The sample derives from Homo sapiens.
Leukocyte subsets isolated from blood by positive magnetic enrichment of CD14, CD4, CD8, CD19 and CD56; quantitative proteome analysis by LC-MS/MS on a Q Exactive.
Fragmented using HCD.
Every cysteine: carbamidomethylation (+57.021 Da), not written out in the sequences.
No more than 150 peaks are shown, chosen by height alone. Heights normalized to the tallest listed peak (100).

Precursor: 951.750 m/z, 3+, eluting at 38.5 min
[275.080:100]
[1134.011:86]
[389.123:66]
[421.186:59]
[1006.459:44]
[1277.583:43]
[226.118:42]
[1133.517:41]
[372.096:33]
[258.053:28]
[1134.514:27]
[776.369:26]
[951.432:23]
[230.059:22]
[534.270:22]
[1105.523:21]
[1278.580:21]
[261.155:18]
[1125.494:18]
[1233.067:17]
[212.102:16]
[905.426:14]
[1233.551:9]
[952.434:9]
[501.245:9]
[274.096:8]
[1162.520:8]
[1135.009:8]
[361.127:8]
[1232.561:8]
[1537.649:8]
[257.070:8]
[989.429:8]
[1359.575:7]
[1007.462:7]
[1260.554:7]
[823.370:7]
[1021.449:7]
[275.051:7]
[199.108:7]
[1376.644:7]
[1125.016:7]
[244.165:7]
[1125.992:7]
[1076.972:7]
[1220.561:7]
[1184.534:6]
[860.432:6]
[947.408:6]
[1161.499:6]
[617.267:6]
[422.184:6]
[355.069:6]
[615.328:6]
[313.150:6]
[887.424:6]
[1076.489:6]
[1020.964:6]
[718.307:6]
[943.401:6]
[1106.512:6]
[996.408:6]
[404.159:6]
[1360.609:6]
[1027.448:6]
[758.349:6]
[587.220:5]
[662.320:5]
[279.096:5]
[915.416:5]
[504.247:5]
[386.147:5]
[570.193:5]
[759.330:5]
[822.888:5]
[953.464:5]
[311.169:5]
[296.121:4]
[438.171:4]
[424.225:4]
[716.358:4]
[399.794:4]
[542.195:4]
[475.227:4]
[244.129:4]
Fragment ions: {"261.155": "y2", "421.186": "y3", "534.270": "y4", "662.320": "y5", "776.369": "y6", "905.426": "y7", "1006.459": "y8", "1105.523": "y9", "1220.561": "y10", "1277.583": "y11", "1376.644": "y12", "947.408": "y17++", "1020.964": "y18++", "1133.517": "y20++", "1232.561": "y22++", "275.080": "b2", "389.123": "b3", "587.220": "b5", "244.129": "y2-NH3", "404.159": "y3-NH3", "759.330": "y6-NH3", "989.429": "y8-NH3", "1260.554": "y11-NH3", "1076.489": "y19-NH3++", "1125.016": "y20-NH3++", "257.070": "b2-H2O", "258.053": "b2-NH3", "372.096": "b3-NH3", "570.193": "b5-NH3", "1184.534": "b11-NH3", "361.127": "a3", "199.108": "PT internal", "212.102": "NP internal", "226.118": "PQ internal", "313.150": "NPT internal", "615.328": "PQFGGK internal", "1007.462": "y8 M+1", "1134.011": "y20++ M+1", "1134.514": "y20++ M+2", "1135.009": "y20++ M+3", "1233.067": "y22++ M+1", "1278.580": "y11 M+1"}
Top hit: CNNPTPQFGGKDCVGDVTENQICNK isolated at M+1
Assignment confidence: very likely, 90%
Other possibilities: n/a
PTMs: only the fixed ones | Molecular formula: C115H182N36O43S3 | Theoretical neutral mass: 2851.2324 Da | Share of listed intensity explained: 74% | Source protein: Thrombospondin-1 (THBS1, P07996) | Residues: 519-543